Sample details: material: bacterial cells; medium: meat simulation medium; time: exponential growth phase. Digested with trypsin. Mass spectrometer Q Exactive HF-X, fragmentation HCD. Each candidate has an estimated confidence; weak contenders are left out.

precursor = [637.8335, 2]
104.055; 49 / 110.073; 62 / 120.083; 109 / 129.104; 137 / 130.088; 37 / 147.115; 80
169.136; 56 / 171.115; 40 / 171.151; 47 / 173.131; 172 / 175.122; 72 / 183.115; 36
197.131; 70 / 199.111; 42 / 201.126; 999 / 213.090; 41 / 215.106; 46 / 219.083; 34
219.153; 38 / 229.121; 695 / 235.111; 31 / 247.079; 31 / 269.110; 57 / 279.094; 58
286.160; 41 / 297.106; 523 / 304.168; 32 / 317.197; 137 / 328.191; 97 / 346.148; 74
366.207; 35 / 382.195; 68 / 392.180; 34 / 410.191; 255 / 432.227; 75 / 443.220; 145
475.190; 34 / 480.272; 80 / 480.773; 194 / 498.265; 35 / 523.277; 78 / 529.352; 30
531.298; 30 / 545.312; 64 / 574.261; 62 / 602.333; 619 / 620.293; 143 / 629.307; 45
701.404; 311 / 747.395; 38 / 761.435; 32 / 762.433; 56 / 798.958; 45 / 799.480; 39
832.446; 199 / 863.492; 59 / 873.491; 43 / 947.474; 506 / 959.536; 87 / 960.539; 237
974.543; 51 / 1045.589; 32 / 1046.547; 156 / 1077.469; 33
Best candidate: DLVDMVGLDAAR (0.99)
Calculated mass: 1273.6336 Da | Precursor mass error: +14.7 ppm | Cleavages seen: 9 of 11 | From protein: Arginine--tRNA ligase (argS, A0A2X0RJB0) | Residues: 396-407 | Neutral mass: 1273.652 Da
Fragment annotation: imm M 104.055, GL internal 171.115, y1 175.122, a2 201.126, VD internal 215.106, DM-CO internal 219.083, b2 229.121, DM internal 247.079, y3 317.197, b3 328.191, VDM internal 346.148, y4 432.227, b4 443.220, y5 545.312, b5 574.261, y6 602.333, y7 701.404, y8 832.446, y9 947.474, y10 1046.547